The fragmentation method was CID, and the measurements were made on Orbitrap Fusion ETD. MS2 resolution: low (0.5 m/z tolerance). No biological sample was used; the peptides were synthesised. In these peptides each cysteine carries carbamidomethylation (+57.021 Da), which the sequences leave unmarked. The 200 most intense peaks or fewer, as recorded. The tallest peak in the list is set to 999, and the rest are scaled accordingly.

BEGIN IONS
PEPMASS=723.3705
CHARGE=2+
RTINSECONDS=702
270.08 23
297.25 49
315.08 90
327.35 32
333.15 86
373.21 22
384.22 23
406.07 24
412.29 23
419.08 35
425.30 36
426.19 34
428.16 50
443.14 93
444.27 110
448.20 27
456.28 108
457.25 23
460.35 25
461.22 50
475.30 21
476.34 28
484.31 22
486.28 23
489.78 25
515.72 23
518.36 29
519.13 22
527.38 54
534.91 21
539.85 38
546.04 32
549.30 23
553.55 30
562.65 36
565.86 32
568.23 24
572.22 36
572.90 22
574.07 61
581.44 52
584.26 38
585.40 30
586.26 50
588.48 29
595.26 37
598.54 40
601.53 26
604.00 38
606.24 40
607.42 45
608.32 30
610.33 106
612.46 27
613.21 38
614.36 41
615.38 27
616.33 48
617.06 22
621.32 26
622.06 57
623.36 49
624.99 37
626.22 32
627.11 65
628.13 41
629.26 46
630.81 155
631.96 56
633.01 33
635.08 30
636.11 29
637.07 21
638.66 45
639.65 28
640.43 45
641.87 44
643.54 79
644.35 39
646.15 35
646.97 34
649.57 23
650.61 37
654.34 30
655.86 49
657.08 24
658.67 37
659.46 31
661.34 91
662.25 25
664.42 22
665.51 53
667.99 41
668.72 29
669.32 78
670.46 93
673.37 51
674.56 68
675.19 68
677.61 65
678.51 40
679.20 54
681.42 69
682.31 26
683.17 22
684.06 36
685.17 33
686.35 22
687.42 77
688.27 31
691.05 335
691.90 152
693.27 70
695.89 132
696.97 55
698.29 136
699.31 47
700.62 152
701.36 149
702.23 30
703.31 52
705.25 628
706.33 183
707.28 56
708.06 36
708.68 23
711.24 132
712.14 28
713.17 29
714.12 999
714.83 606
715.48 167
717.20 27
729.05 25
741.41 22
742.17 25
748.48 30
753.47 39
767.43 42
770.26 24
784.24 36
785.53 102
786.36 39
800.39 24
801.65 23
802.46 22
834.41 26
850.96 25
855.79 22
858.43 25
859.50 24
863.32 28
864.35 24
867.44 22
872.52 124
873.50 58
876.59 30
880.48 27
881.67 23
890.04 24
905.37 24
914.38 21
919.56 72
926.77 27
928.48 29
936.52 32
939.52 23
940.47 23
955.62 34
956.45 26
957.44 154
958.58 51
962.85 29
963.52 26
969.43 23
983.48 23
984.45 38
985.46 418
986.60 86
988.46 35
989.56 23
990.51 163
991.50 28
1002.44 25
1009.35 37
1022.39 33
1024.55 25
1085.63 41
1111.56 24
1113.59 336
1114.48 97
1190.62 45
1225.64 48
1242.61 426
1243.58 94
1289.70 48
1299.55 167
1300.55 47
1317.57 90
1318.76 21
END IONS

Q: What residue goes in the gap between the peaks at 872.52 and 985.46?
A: Spacing 112.94 -> leucine or isoleucine (L/I), residue mass 113.08.

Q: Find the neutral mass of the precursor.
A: In daltons, 1444.726, from (m/z − 1.00728) × 2.

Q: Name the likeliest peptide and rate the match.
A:
- RVAEAGNSSIQEGK (99%)

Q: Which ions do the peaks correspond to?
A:
315.08: y3-18
333.15: y3
443.14: y4-18
444.27: y4-17
456.28: b4
457.25: b4 iso1
461.22: y4
527.38: b5
584.26: b6
661.34: y6
662.25: y6 iso1
670.46: a7
698.29: b7
699.31: b7 iso1
714.12: prec-18(2+)
785.53: b8
786.36: b8 iso1
872.52: b9
873.50: b9 iso1
957.44: a10
985.46: b10
986.60: b10 iso1
990.51: y10
991.50: y10 iso1
1113.59: b11
1114.48: b11 iso1
1190.62: y12
1242.61: b12
1243.58: b12 iso1
1299.55: b13
1300.55: b13 iso1